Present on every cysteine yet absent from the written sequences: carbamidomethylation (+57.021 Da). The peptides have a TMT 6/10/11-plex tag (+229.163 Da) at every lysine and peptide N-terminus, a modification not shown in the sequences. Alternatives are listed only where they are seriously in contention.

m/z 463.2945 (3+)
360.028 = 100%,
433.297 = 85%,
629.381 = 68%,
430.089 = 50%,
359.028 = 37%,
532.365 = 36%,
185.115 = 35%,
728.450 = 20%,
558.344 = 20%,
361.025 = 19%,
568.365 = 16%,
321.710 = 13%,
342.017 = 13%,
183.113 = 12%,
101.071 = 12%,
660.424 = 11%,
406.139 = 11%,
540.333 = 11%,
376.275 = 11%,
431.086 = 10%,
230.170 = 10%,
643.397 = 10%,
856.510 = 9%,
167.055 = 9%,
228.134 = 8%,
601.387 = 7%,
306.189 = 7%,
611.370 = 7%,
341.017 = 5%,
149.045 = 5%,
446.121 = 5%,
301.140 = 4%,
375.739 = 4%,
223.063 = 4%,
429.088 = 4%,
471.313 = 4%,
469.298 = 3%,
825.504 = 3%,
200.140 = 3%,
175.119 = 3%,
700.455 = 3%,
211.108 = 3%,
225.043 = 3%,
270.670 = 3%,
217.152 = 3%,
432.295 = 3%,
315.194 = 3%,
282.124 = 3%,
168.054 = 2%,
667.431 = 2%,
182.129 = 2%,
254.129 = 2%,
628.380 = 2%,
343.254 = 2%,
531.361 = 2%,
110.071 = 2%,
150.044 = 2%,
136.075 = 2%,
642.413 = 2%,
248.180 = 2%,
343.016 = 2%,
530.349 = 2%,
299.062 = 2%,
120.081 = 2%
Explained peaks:
y_1 +K: 376.275
y_2 +G: 433.297
y_2++: 217.152
y_3 +V: 532.365
y_4 +Q: 660.424
b_1 +L: 343.254
b_3 +GA: 471.313
b_4 +S: 558.344
b_5 +A: 629.381
b_6 +V: 728.450
b_7 +Q: 856.510
y_4-H2O: 642.413
y_4-NH3: 643.397
b_4-H2O: 540.333
b_5-H2O: 611.370
a_4: 530.349
a_5: 601.387
a_6: 700.455
immonium Q: 101.071
whole tag: 230.170
Possible peptides:
* LGASAVQVGK 99%
Formula: C56[13C]8H112N14[15N]2O17
Calculated mass: 1386.8600 Da
Explained intensity: 44%
Observed mass: 1386.862 Da
Termini: one end was not made by the enzyme

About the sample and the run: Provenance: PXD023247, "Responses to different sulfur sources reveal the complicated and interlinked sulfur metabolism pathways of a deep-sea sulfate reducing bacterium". Organism: Oceanidesulfovibrio marinus. Sample details: run type: fraction series; strain: CS1; material: cells. Protease used: trypsin. For these measurements the instrument was Q Exactive Plus and fragmentation was done by HCD.